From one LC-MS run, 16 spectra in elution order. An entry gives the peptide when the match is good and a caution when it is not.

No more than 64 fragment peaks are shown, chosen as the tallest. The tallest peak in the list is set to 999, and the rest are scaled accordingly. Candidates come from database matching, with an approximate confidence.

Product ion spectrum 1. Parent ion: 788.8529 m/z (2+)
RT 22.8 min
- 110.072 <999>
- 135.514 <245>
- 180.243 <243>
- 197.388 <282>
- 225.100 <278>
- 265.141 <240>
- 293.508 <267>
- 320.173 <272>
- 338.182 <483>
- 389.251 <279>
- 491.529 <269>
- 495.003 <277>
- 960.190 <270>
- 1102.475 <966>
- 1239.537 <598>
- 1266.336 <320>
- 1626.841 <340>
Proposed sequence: LSHHSTSDDSTAYR 60%
Peak assignments: {"1102.48": "y10", "338.18": "b3", "1239.54": "b12", "320.17": "b3-H2O", "225.10": "int. SH", "110.07": "imm(H)"}

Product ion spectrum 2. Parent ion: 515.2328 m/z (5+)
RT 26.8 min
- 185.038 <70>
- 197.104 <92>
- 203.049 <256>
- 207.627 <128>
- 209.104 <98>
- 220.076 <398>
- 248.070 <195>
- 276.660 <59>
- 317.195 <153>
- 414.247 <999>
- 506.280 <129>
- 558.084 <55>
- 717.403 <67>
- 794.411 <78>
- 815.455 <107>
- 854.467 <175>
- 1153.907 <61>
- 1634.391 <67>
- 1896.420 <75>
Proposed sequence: C[Carbamidomethyl]SGGTDAAHESAAPERSEHAHPAAR 60%
Peak assignments: {"317.20": "y3", "414.25": "y4", "207.63": "y4²⁺", "248.07": "b2", "220.08": "a2", "209.10": "int. AH"}

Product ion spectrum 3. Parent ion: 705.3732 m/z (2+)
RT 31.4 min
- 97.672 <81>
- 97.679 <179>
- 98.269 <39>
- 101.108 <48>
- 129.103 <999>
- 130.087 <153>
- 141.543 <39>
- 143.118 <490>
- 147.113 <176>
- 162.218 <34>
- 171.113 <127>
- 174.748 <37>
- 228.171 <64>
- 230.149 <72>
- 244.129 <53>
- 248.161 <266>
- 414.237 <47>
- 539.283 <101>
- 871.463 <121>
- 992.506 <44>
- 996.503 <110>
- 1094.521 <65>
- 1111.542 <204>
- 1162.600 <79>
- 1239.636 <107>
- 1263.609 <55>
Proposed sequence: AVKDSVRDYQTK 99%
Modifications: none | Formula: C60H100N18O21 | Bond coverage: 6 of 11 | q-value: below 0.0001
Peak assignments: {"147.11": "y1", "248.16": "y2", "539.28": "y4", "996.50": "y8", "1111.54": "y9", "1239.64": "y10", "171.11": "b2", "414.24": "b4", "871.46": "b8", "1162.60": "b10", "129.10": "y1-H2O", "130.09": "y1-NH3", "230.15": "y2-H2O", "1094.52": "y9-NH3", "143.12": "a2", "228.17": "int. VK", "244.13": "int. KD", "101.11": "imm(K)"}

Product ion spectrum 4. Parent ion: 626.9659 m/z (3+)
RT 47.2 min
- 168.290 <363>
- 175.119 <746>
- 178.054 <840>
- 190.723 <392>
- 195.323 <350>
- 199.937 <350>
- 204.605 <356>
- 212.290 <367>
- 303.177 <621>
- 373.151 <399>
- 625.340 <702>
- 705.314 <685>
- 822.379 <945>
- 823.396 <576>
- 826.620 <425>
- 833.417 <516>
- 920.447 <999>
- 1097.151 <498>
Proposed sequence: RMEEYLHSKDSAEQR 90%
Modifications: none | Formula: C77H123N25O28S | Bond coverage: 6 of 14 | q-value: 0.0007
Peak assignments: {"175.12": "y1", "303.18": "y2", "705.31": "y6", "833.42": "y7", "920.45": "y8", "822.38": "b6"}

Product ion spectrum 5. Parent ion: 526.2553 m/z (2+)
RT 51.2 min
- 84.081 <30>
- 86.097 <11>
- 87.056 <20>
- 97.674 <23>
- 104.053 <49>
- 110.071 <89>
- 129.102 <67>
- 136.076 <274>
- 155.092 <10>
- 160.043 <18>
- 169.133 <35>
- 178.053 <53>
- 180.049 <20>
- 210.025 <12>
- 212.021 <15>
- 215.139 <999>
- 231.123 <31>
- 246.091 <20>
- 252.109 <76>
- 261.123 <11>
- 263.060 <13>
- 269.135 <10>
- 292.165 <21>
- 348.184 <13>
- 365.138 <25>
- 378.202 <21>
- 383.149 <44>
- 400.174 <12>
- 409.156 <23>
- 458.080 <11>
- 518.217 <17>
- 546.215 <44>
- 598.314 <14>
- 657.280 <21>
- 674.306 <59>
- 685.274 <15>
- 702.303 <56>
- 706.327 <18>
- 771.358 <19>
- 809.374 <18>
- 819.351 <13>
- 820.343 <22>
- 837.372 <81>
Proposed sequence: YKHNMYPV 90%
Modifications: none | Formula: C49H70N12O12S | Bond coverage: 3 of 7 | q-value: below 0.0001
Peak assignments: {"215.14": "y2", "378.20": "y3", "292.17": "b2", "674.31": "b5", "837.37": "b6", "657.28": "b5-NH3", "820.34": "b6-NH3", "809.37": "a6", "246.09": "int. NM", "252.11": "int. HN", "261.12": "int. YP", "383.15": "int. HNM", "409.16": "int. NMY", "546.22": "int. HNMY", "84.08": "imm(K-NH3)", "87.06": "imm(N)", "104.05": "imm(M)", "110.07": "imm(H)", "136.08": "imm(Y)"}

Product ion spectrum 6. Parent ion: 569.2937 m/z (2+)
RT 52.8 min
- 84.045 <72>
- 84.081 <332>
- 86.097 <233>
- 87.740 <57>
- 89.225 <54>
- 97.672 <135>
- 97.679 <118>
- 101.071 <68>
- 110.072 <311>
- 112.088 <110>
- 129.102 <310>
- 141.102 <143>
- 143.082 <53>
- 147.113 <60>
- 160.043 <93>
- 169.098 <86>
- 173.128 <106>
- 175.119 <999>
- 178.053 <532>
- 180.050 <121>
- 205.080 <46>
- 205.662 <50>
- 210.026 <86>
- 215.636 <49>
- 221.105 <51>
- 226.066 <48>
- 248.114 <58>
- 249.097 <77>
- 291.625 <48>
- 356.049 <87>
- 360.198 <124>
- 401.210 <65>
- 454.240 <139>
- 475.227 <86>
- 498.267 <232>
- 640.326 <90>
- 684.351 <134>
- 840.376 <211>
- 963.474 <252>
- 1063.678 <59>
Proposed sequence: APERWPPER 99%
Modifications: none | Formula: C51H76N16O14 | Bond coverage: 5 of 8 | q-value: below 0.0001
Peak assignments: {"175.12": "y1", "401.21": "y3", "498.27": "y4", "684.35": "y5", "169.10": "b2", "454.24": "b4", "640.33": "b5", "963.47": "b8", "141.10": "a2", "84.05": "imm(E-H2O)", "112.09": "imm(R-NH3)"}

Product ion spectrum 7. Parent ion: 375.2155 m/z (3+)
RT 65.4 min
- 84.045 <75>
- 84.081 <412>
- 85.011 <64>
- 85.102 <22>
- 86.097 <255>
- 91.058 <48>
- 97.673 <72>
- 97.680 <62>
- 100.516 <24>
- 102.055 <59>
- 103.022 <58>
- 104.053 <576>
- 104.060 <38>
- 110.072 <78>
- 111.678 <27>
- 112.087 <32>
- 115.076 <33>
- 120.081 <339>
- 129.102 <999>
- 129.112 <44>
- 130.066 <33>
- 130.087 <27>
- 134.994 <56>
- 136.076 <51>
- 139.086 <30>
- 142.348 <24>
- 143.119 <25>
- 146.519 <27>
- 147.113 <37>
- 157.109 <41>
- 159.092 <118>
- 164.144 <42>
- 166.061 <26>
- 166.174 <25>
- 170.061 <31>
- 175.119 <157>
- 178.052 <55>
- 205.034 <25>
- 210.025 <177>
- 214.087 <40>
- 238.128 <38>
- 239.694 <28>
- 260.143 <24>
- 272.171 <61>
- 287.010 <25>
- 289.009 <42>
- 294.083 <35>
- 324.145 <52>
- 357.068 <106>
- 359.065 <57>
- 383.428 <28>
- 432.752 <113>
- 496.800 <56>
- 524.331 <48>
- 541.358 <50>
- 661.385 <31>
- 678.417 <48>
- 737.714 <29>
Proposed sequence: MKWHLRPR 99%
Modifications: none | Formula: C51H82N18O9S | Bond coverage: 6 of 7 | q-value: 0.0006
Peak assignments: {"175.12": "y1", "272.17": "y2", "541.36": "y4", "678.42": "y5", "432.75": "y6²⁺", "496.80": "y7²⁺", "260.14": "b2", "157.11": "y1-H2O", "524.33": "y4-NH3", "661.39": "y5-NH3", "84.08": "imm(K-NH3)", "86.10": "imm(L/I)", "104.05": "imm(M)", "110.07": "imm(H)", "112.09": "imm(R-NH3)", "129.11": "imm(R)", "159.09": "imm(W)"}

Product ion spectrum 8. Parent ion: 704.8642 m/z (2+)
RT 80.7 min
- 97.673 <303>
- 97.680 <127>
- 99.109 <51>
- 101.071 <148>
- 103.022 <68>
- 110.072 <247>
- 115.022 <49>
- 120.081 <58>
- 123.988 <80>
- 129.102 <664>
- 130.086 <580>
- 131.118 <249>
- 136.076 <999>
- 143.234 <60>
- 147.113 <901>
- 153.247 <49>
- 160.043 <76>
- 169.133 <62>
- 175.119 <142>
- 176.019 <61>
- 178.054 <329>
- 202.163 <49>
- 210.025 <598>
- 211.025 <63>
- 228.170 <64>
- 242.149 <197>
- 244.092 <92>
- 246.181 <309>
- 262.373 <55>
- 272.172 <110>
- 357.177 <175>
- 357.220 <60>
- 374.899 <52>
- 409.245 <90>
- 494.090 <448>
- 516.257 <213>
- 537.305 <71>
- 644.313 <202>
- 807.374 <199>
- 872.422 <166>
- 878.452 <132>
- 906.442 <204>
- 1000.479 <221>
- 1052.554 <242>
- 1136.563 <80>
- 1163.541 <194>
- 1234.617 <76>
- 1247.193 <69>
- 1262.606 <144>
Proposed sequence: LQDPRFDQYVK 99%
Modifications: none | Formula: C64H97N17O19 | Bond coverage: 6 of 10 | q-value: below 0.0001
Peak assignments: {"147.11": "y1", "246.18": "y2", "409.25": "y3", "537.31": "y4", "1052.55": "y8", "242.15": "b2", "357.18": "b3", "872.42": "b7", "1000.48": "b8", "1163.54": "b9", "1262.61": "b10", "129.10": "y1-H2O", "130.09": "y1-NH3", "228.17": "y2-H2O", "1234.62": "a10", "244.09": "int. QD", "516.26": "int. DPRF", "644.31": "int. PRFDQ", "807.37": "int. PRFDQY", "101.07": "imm(Q)", "120.08": "imm(F)", "136.08": "imm(Y)"}

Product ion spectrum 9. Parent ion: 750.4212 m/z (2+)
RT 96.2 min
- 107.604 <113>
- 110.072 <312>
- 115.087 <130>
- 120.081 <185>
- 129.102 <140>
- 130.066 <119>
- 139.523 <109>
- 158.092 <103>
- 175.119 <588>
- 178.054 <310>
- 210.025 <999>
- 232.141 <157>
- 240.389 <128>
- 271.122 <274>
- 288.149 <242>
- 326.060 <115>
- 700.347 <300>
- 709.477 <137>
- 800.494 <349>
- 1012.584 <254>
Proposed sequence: MRVTPDNISLVVR 90%
Modifications: none | Formula: C64H114N20O19S | Bond coverage: 4 of 12 | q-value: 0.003
Peak assignments: {"175.12": "y1", "800.49": "y7", "1012.58": "y9", "288.15": "b2", "700.35": "b6", "158.09": "y1-NH3", "271.12": "b2-NH3"}

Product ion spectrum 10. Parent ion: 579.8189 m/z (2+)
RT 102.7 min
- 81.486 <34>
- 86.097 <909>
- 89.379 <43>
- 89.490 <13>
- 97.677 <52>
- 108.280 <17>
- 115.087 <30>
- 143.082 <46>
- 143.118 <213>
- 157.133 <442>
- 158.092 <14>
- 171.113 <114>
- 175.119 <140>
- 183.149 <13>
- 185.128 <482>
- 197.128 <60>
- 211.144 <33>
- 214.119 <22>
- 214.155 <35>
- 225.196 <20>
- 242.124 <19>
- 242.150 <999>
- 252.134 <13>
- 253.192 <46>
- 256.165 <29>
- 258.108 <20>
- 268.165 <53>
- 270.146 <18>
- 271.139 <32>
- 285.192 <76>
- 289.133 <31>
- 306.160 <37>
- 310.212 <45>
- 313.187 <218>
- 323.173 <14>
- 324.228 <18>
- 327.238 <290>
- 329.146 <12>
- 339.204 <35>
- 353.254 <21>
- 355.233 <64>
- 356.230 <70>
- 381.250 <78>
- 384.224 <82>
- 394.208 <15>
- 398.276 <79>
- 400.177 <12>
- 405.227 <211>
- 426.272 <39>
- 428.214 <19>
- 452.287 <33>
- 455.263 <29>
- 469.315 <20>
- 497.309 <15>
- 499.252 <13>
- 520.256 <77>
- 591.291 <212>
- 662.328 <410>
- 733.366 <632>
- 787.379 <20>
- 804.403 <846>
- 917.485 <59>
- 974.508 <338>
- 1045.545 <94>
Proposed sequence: LAGLAAAADVMR 99%
Modifications: none | Formula: C49H87N15O15S | Bond coverage: 11 of 11 | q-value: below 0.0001
Peak assignments: {"175.12": "y1", "306.16": "y2", "405.23": "y3", "520.26": "y4", "591.29": "y5", "662.33": "y6", "733.37": "y7", "804.40": "y8", "917.49": "y9", "974.51": "y10", "1045.55": "y11", "185.13": "b2", "242.15": "b3", "355.23": "b4", "426.27": "b5", "497.31": "b6", "158.09": "y1-NH3", "289.13": "y2-NH3", "787.38": "y8-NH3", "157.13": "a2", "214.16": "a3", "327.24": "a4", "398.28": "a5", "469.32": "a6", "115.09": "int. AA-CO", "143.08": "int. AA", "143.12": "int. GL-CO", "171.11": "int. GL", "214.12": "int. AAA", "256.17": "int. LAA", "258.11": "int. AAD", "313.19": "int. AGLA", "329.15": "int. AAAD", "86.10": "imm(L/I)"}

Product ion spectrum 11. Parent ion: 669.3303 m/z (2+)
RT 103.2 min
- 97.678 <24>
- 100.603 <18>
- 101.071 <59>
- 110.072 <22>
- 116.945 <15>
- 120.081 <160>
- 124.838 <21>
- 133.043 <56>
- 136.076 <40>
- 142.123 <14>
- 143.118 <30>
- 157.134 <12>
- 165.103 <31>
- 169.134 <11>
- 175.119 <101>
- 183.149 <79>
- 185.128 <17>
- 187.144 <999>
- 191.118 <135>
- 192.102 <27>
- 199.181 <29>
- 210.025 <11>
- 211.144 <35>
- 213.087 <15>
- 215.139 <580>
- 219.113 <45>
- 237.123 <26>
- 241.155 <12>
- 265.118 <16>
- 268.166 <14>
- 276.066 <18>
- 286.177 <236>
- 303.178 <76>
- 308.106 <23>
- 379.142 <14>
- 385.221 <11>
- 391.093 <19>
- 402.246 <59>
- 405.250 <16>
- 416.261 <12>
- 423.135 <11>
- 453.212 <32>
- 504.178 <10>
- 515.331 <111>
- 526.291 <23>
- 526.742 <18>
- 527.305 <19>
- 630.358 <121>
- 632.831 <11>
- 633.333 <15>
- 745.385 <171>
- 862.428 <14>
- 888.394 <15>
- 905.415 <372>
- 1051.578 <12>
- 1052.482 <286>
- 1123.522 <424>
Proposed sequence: TLAFC[Carbamidomethyl]DDLVQR 99%
Modifications: carbamidomethylation on C5 | Formula: C57H92N16O19S | Bond coverage: 9 of 10 | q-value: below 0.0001
Peak assignments: {"175.12": "y1", "303.18": "y2", "402.25": "y3", "515.33": "y4", "630.36": "y5", "745.39": "y6", "905.42": "y7", "453.21": "y7²⁺", "1052.48": "y8", "526.74": "y8²⁺", "1123.52": "y9", "215.14": "b2", "286.18": "b3", "385.22": "y3-NH3", "888.39": "y7-NH3", "268.17": "b3-H2O", "187.14": "a2", "157.13": "int. LA-CO", "185.13": "int. LA", "191.12": "int. AF-CO", "219.11": "int. AF", "276.07": "int. C[Carbamidomethyl]D", "308.11": "int. FC[Carbamidomethyl]", "379.14": "int. AFC[Carbamidomethyl]", "391.09": "int. C[Carbamidomethyl]DD", "423.14": "int. FC[Carbamidomethyl]D", "504.18": "int. C[Carbamidomethyl]DDL", "101.07": "imm(Q)", "120.08": "imm(F)", "133.04": "imm(C(cam))"}

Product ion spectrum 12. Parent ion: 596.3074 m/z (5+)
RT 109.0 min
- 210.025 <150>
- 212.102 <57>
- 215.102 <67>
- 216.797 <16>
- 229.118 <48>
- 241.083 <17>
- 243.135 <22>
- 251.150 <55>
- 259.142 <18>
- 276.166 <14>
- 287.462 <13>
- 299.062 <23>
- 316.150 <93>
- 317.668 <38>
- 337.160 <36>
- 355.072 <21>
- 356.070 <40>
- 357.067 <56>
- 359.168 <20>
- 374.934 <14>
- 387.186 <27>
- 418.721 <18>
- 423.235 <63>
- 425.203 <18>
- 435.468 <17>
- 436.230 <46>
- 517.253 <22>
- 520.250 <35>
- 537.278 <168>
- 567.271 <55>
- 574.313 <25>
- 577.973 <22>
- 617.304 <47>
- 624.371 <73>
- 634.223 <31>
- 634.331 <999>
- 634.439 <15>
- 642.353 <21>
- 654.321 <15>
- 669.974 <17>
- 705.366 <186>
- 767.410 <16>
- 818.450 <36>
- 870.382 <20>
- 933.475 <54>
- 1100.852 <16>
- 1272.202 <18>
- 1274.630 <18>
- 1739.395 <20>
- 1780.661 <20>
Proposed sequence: DRILGSHGAGLVNHQSMATVDIAPNFTR 90%
Modifications: none | Formula: C127H205N41O40S | Bond coverage: 9 of 27 | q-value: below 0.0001
Peak assignments: {"276.17": "y2", "423.24": "y3", "537.28": "y4", "634.33": "y5", "317.67": "y5²⁺", "705.37": "y6", "818.45": "y7", "933.48": "y8", "642.35": "b6", "418.72": "b8²⁺", "259.14": "y2-NH3", "520.25": "y4-NH3", "617.30": "y5-NH3", "212.10": "int. PN", "215.10": "int. VD", "229.12": "int. DI", "316.15": "int. TVD", "359.17": "int. PNF", "387.19": "int. ATVD"}

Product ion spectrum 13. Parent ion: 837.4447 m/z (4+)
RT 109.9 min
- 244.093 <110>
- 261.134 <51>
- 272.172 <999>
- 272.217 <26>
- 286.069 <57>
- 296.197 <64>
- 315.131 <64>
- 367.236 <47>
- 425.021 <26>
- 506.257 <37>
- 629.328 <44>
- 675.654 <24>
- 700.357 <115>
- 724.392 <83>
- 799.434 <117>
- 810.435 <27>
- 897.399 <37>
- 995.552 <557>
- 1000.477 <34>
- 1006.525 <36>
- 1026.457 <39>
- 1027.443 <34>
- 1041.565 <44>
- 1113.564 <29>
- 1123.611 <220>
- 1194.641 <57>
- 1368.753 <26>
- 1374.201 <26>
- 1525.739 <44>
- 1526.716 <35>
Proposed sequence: TALHHQLLRPAVTEEAAGDAAAGAPVVALEDPR 60%
Peak assignments: {"272.17": "y2", "629.33": "y5", "700.36": "y6", "799.43": "y7", "995.55": "y9", "1123.61": "y11", "1194.64": "y12", "244.09": "int. AGD", "296.20": "int. PVV", "315.13": "int. AAGD", "367.24": "int. APVV"}

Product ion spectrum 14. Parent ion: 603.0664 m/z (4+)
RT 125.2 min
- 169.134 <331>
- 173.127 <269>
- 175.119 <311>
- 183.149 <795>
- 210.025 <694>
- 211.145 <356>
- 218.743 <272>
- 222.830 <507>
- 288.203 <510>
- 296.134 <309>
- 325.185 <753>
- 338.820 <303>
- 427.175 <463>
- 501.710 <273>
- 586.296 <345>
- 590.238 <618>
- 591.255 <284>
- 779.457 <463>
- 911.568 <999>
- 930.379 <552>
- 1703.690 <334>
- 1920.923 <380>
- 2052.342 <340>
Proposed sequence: TGHMYPQDIMPLNPEAVVKLR 90%
Modifications: none | Formula: C107H173N29O30S2 | Bond coverage: 7 of 20 | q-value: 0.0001
Peak assignments: {"175.12": "y1", "288.20": "y2", "911.57": "y8", "296.13": "b3", "427.18": "b4", "590.24": "b5", "930.38": "b8", "325.19": "int. PLN"}

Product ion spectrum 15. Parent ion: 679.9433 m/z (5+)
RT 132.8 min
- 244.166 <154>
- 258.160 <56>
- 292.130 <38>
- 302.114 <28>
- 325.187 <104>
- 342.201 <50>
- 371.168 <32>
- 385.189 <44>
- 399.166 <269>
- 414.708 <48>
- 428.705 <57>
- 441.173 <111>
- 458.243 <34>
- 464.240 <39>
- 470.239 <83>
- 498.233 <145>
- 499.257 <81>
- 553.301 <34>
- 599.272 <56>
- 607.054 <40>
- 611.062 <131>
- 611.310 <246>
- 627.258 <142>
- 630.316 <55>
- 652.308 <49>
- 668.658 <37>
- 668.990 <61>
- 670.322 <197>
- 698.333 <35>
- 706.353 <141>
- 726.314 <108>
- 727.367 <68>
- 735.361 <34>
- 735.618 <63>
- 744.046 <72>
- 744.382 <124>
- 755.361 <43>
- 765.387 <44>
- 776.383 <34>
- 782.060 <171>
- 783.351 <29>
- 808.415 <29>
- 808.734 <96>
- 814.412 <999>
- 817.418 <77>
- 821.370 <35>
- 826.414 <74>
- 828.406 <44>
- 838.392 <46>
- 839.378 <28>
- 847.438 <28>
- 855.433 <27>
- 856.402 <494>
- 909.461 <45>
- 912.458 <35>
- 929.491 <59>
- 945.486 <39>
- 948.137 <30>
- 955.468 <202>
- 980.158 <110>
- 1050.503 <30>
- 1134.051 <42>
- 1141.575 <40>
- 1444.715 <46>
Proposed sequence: TKPMPDWVPNIIDEYRQSLDRDALTHER 90%
Modifications: none | Formula: C148H231N43O47S | Bond coverage: 10 of 27 | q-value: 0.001
Peak assignments: {"499.26": "y8²⁺", "630.32": "y15³⁺", "668.66": "y16³⁺", "706.35": "y17³⁺", "744.05": "y18³⁺", "782.06": "y19³⁺", "814.41": "y20³⁺", "847.44": "y21³⁺", "909.46": "y22³⁺", "980.16": "y24³⁺", "458.24": "b4", "670.32": "b6", "856.40": "b7", "428.71": "b7²⁺", "955.47": "b8", "1050.50": "y17-NH3²⁺", "652.31": "b6-H2O", "838.39": "b7-H2O", "839.38": "b7-NH3", "1134.05": "b19-NH3²⁺", "828.41": "a7", "302.11": "int. DW", "325.19": "int. PNI", "342.20": "int. IID", "399.17": "int. PDW", "498.23": "int. PDWV", "553.30": "int. PNIID", "627.26": "int. PMPDW", "668.99": "y16³⁺ isotope", "744.38": "y18³⁺ isotope"}

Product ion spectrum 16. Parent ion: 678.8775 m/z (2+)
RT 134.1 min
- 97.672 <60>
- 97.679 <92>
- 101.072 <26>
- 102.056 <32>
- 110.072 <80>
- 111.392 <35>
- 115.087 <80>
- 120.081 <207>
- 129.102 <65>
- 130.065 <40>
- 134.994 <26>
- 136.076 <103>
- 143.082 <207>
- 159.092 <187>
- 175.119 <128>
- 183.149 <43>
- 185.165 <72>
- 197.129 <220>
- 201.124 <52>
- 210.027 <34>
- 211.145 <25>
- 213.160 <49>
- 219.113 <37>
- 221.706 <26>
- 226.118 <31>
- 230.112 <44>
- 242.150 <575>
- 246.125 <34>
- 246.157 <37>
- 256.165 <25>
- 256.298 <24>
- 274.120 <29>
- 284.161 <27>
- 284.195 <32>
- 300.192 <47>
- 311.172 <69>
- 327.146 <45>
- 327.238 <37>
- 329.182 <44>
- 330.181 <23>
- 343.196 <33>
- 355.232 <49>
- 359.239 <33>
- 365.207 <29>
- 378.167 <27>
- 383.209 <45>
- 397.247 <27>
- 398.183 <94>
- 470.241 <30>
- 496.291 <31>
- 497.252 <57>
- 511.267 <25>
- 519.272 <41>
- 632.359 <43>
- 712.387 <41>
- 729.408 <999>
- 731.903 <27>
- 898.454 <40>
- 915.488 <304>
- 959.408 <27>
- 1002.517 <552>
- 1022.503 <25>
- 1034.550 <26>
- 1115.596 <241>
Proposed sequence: AAVLSWPLC[Carbamidomethyl]LAR 99%
Modifications: carbamidomethylation on C9 | Formula: C62H101N17O15S | Bond coverage: 10 of 11 | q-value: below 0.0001
Peak assignments: {"175.12": "y1", "246.16": "y2", "359.24": "y3", "519.27": "y4", "632.36": "y5", "729.41": "y6", "365.21": "y6²⁺", "915.49": "y7", "1002.52": "y8", "1115.60": "y9", "143.08": "b2", "242.15": "b3", "355.23": "b4", "712.39": "y6-NH3", "898.45": "y7-NH3", "115.09": "a2", "327.24": "a4", "183.15": "int. PL-CO", "185.17": "int. VL-CO", "201.12": "int. LS", "211.15": "int. PL", "213.16": "int. VL", "246.13": "int. SW-CO", "274.12": "int. SW", "284.20": "int. AVL", "300.19": "int. VLS", "159.09": "imm(W)"}

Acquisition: Species listed for the study: Leishmania tarentolae and Trypanosoma cruzi cruzi. Protein digestion was performed with trypsin. Setup: Q Exactive, HCD.